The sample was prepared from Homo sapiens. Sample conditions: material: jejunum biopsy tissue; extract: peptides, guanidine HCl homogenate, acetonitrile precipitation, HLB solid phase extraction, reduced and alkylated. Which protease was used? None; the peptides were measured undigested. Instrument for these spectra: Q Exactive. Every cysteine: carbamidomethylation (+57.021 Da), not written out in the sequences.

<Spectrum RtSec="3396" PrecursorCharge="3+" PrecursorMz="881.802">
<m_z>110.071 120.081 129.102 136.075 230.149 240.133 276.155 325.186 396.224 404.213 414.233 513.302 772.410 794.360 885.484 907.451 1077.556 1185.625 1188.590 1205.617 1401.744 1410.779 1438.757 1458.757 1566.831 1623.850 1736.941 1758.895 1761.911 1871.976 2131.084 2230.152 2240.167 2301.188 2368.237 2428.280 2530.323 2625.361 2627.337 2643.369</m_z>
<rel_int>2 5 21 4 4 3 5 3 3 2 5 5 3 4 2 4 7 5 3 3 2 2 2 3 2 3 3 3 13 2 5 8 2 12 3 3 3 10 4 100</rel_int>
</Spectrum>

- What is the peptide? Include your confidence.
  (ac)-ATKAVCVLKGDGPVQGIINFEQKE - 99%

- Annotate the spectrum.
  120.08 (imm(F)), 230.15 (internal-TK), 276.16 (y2), 325.19 (b3-H2O), 396.22 (b4-H2O), 404.21 (y3), 414.23 (b4), 513.30 (b5), 772.41 (b7), 794.36 (y6), 885.48 (b8), 907.45 (y7), 1077.56 (y9), 1185.63 (b11), 1188.59 (y10-NH3), 1205.62 (y10), 1401.74 (y12), 1410.78 (a14), 1438.76 (b14), 1458.76 (y13), 1566.83 (b15), 1623.85 (b16), 1736.94 (b17), 1758.90 (y16), 1871.98 (y17), 2131.08 (y19), 2230.15 (y20), 2240.17 (b21), 2301.19 (y21), 2368.24 (b22), 2530.32 (y23), 2643.37 (precursor)

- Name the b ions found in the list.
  b4, b5, b7, b8, b11, b14, b15, b16, b17, b21 and b22.